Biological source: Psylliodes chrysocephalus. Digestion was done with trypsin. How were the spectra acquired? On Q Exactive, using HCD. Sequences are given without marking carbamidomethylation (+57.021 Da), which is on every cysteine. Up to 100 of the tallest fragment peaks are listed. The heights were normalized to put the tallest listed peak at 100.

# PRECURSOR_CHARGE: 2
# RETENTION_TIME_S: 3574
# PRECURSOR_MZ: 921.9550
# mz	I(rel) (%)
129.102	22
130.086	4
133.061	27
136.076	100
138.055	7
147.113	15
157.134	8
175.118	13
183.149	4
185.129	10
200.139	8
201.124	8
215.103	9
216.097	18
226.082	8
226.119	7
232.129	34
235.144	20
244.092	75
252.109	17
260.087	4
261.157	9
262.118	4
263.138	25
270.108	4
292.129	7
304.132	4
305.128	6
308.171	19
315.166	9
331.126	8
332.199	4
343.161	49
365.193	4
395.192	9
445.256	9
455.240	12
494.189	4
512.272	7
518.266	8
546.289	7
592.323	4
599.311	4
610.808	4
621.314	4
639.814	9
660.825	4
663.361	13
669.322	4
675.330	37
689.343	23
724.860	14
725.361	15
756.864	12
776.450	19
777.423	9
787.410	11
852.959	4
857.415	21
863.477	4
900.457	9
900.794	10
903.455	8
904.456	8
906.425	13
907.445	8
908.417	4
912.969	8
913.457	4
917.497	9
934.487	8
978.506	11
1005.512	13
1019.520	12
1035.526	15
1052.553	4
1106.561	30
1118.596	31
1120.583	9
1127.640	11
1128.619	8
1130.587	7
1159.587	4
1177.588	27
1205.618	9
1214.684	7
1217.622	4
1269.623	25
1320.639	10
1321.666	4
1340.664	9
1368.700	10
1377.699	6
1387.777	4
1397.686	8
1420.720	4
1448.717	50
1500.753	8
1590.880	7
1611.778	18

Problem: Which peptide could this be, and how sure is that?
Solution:
1. NEVPPHIFAISDGAYVN, 99%

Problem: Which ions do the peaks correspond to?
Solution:
* 133.061 = y1
* 136.076 = immonium Y
* 157.134 = int. AI-CO
* 185.129 = int. AI
* 201.124 = int. IS
* 215.103 = y2-NH3
* 216.097 = a2
* 226.082 = b2-H2O
* 232.129 = y2
* 235.144 = int. YV-CO
* 244.092 = b2
* 260.087 = int. SDG
* 261.157 = int. IF
* 263.138 = int. YV
* 292.129 = int. GAY
* 315.166 = a3
* 331.126 = int. SDGA
* 332.199 = int. IFA
* 343.161 = b3
* 395.192 = y3
* 445.256 = int. PPHI
* 592.323 = int. PPHIF
* 660.825 = b12^2
* 663.361 = int. PPHIFA
* 689.343 = b13^2
* 724.860 = b14^2
* 725.361 = b14^2 13C
* 787.410 = b7
* 934.487 = b8
* 1005.512 = b9
* 1118.596 = b10
* 1205.618 = b11
* 1420.720 = a14
* 1448.717 = b14
* 1500.753 = y14
* 1611.778 = b15

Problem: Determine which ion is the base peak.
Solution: m/z 136.076 is due to immonium Y, that is, the immonium ion of tyrosine.

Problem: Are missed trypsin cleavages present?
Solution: Zero.

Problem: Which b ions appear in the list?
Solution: b2, b3, b7, b8, b9, b10, b11, b12, b13, b14 and b15.

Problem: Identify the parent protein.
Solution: Myosin heavy chain, muscle (PSYICH_LOCUS1747, A0A9P0CBR1), residues 150 to 166.